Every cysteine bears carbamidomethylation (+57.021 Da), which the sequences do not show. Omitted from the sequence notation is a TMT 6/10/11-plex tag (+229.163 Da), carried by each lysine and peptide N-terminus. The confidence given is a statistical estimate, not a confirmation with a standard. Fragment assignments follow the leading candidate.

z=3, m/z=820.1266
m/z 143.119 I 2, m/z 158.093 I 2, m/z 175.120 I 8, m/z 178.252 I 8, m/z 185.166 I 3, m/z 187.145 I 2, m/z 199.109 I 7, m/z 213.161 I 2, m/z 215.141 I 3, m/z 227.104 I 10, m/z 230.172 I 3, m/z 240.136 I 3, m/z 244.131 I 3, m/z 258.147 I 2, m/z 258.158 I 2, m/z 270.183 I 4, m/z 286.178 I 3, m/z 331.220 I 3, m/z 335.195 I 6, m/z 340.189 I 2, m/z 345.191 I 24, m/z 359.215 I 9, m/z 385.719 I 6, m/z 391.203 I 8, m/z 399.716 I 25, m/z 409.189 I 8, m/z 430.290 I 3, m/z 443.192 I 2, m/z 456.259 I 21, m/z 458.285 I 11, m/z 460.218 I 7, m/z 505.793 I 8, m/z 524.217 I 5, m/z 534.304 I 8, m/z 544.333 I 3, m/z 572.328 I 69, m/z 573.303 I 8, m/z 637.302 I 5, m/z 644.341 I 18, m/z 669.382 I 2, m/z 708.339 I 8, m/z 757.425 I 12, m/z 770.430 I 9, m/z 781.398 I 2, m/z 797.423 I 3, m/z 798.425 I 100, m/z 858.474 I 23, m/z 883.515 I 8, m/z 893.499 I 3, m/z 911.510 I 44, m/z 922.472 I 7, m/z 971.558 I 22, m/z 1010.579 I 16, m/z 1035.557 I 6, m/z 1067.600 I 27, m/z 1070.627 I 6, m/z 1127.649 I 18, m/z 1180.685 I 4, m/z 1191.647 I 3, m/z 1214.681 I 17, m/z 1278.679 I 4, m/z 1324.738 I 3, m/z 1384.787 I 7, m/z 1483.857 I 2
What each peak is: y1 175.120, y3 409.189, y4 524.217, y5 637.302, y6 708.339, y8 922.472, y9 1035.557, y11 1191.647, y12 1278.679, b1 359.215, b2 458.285, b3 572.328, b4 669.382, b5 798.425, b6 911.510, b7 1010.579, b8 1067.600, b9 1180.685, b11 1324.738, y1-NH3 158.093, y2-CH4SO 258.158, y3-CH4SO 345.191, y4-CH4SO 460.218, y5-CH4SO 573.303, y6-CH4SO 644.341, y7-CH4SO 757.425, y8-CH4SO 858.474, y9-CH4SO 971.558, y10-CH4SO 1070.627, y11-CH4SO 1127.649, y12-CH4SO 1214.681, y14-CH4SO 1384.787, y15-CH4SO 1483.857, b5-NH3 781.398, b6-H2O 893.499, a1 331.220, a2 430.290, a3 544.333, a5 770.430, a6 883.515, internal IV-CO 185.166, internal LT-CO 187.145, internal PE-CO 199.109, internal IV 213.161, internal LT 215.141, internal PE 227.104, internal GLS-H2O 240.136, internal SGV 244.131, internal GLS 258.147, internal IVG 270.183, internal TLA 286.178, internal PEI 340.189, tag ion 230.172
Proposed peptides:
  EVNPEIVGLSGVLTLALDSM(ox)R, confident, 99%
Mods: oxidation on M20 | Chemical formula: C104[13C]4H185N26[15N]O35S | Calculated mass: 2457.3352 Da | Backbone bonds with an ion: 18 of 20 | Protein: Cobalamin B12-binding domain protein (Dhaf_0720, B8FVZ8) | Location: 138-158

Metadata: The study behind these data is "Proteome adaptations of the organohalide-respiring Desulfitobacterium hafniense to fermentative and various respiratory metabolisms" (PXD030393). The sample was obtained from Desulfitobacterium hafniense DCB-2. Proteins were digested with trypsin. Instrument = Orbitrap Fusion Lumos; fragmentation = HCD.